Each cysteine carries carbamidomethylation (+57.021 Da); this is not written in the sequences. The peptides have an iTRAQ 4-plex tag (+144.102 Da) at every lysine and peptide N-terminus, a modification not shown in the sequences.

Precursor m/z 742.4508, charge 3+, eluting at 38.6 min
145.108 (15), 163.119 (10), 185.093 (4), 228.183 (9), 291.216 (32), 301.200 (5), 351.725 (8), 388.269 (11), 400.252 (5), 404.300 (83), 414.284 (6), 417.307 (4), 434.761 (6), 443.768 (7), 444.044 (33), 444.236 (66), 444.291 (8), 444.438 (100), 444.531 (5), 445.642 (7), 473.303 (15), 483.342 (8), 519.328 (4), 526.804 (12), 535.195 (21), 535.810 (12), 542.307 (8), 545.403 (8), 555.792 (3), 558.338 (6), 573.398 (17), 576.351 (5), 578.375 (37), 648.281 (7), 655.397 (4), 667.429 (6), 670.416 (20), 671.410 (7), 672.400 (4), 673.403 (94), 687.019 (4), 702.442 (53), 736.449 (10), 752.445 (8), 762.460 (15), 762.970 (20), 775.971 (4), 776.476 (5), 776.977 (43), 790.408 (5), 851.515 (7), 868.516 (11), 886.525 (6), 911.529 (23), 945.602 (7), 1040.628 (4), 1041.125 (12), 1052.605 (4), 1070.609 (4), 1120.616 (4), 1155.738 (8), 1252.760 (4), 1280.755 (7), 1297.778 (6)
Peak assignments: tag ion = 145.108; PS internal = 185.093; y_1 = 291.216; b_4^2 = 351.725; b_5^2 = 400.252; y_2 = 404.300; b_1 = 417.307; b_6-H2O^2 = 434.761; b_6^2 = 443.768; y_6^2 = 473.303; PIK internal = 483.342; y_3 = 519.328; b_8-H2O^2 = 526.804; b_8^2 = 535.810; KPGD internal = 542.307; a_3 = 545.403; y_4-H2O = 558.338; b_3 = 573.398; y_4 = 576.351; y_8^2 = 578.375; y_5-H2O = 655.397; PSPIK internal = 667.429; y_10^2 = 670.416; y_5 = 673.403; b_4 = 702.442; precursor-H2O^3 = 736.449; PIKPGD internal = 752.445; y_12^2 = 762.460; b_11^2 = 776.977; b_6-H2O = 868.516; b_6 = 886.525; b_14^2 = 911.529; y_6 = 945.602; b_8-H2O = 1052.605; b_8 = 1070.609; y_8 = 1155.738; a_10 = 1252.760; b_10 = 1280.755
Candidate: KGVEPSPSPIKPGDIK
Certainty: 0.99
Chemical formula: C90[13C]12H173N23[15N]4O27; Error: +1.2 ppm; Backbone bonds with an ion: 12 of 15; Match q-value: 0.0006; Protein match: Ubiquitin recognition factor in ER-associated degradation protein 1 (UFD1, Q92890); Organism: Homo sapiens

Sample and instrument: The analysed material came from Homo sapiens. Recorded for this sample: strain: HCT116; material: cells; health: colorectal cancer; itraq mix: metastatic clone (116, 117) vs non-metastatic parent clone (114, 115). The digestion used trypsin. Spectra were acquired on LTQ Orbitrap Velos.